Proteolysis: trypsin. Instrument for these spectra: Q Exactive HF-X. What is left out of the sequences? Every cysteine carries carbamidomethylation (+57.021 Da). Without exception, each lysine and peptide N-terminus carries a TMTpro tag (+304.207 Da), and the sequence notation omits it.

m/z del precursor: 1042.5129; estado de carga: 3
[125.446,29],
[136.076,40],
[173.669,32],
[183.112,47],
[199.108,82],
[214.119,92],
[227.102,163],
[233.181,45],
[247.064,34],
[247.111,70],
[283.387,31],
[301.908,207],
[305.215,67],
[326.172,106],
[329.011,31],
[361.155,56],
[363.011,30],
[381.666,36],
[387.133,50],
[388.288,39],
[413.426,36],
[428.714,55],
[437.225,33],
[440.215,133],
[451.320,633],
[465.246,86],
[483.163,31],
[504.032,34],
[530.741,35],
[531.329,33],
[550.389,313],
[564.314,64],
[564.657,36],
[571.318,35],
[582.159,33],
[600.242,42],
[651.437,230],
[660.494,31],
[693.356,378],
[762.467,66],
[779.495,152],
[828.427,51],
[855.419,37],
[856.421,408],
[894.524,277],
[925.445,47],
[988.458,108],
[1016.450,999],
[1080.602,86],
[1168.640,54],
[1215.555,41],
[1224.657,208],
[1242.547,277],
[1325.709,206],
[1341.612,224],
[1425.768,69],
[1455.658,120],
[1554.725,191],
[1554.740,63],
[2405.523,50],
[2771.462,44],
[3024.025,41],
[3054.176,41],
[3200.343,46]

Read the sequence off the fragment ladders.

For the precursor at m/z 1042.5129 in charge state 3+, the neutral mass is 3124.517 Da.

y ladder from the C-terminus, baseline water + proton = 19.018:
y1 451.320: +432.302 = K(+304.21)
y2 550.389: +99.069 = V
y3 651.437: +101.048 = T
y4 779.495: +128.058 = Q
y5 894.524: +115.029 = D
y6 1080.602: +186.078 = W
y8 1224.657: +144.055 = possibly G + S
y9 1325.709: +101.052 = T
End of the y ladder to MH+: 1799.82 = an unassigned stretch

b series from the N-terminal end, starting value H+ (1.007):
b1 465.246: +464.239 = C(+57.02) with the terminal +304.21
b2 564.314: +99.068 = V
b3 693.356: +129.042 = E
b4 856.421: +163.065 = Y
b5 1016.450: +160.029 = C(+57.02)
b7 1242.547: +226.097 = possibly E + P
b8 1341.612: +99.065 = V
b9 1455.658: +114.046 = N
b10 1554.725: +99.067 = V

From b 1554.725, y 1325.709 and the neutral mass: 246.10 = possibly M(+15.99) + V

What the steps support is CVEYC{226.097}VNV{246.10}T{144.055}WDQTVK; they leave the rest open.

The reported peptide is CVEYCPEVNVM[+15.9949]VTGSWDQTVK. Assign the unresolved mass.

Gap 226.097 -> PE (226.095)
Gap 246.10 -> M[+15.9949]V (246.104)
Gap 144.055 -> GS (144.053)
The whole peptide comes to 3124.516 Da, against 3124.517 measured.

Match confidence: 99%
Interpreted peaks:
m/z 136.076: immonium Y
m/z 199.108: int PE-CO
m/z 214.119: int VN
m/z 227.102: int PE
m/z 247.111: int VM[+15.9949]
m/z 305.215: whole tag
m/z 326.172: int PEV
m/z 361.155: int NVM[+15.9949]
m/z 387.133: int CPE
m/z 440.215: int PEVN
m/z 451.320: y1
m/z 465.246: b1
m/z 550.389: y2
m/z 564.314: b2
m/z 651.437: y3
m/z 693.356: b3
m/z 762.467: y4-NH3
m/z 779.495: y4
m/z 828.427: a4
m/z 856.421: b4
m/z 894.524: y5
m/z 988.458: a5
m/z 1016.450: b5
m/z 1080.602: y6
m/z 1224.657: y8
m/z 1242.547: b7
m/z 1325.709: y9
m/z 1341.612: b8
m/z 1455.658: b9
m/z 1554.725: b10